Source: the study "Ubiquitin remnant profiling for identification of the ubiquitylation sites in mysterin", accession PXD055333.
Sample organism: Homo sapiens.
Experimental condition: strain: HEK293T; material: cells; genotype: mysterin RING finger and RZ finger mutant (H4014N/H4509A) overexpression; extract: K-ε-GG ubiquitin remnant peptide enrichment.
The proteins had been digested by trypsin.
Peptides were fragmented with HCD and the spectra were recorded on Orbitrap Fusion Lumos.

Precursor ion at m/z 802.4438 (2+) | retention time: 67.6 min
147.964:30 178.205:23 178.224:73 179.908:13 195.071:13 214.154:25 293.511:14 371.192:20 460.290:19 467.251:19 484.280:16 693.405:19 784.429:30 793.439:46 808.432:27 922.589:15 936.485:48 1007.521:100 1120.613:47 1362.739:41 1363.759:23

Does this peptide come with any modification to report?
Yes. The peptide carries the following: a diglycine remnant of ubiquitin on K10.

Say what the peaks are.
- y4+, 693.405
- y5+ +D, 808.432
- y6+ +Q, 936.485
- y7+ +A, 1007.521
- y8+ +L, 1120.613
- y10+ +EL, 1362.739
- b3+ +QLE, 371.192
- b4+ +L, 484.280
- b4-NH3+, 467.251
- a2+, 214.154
- precursor-H2O++, 793.439

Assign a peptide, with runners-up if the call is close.
QLELLAQDYK[GG]LR
Reliability: high, 99%

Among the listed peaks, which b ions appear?
b3 and b4.

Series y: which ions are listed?
y4, y5, y6, y7, y8 and y10.

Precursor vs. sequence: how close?
The calculated m/z comes out at 802.4438, for an error of +0.1 ppm.

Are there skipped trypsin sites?
None.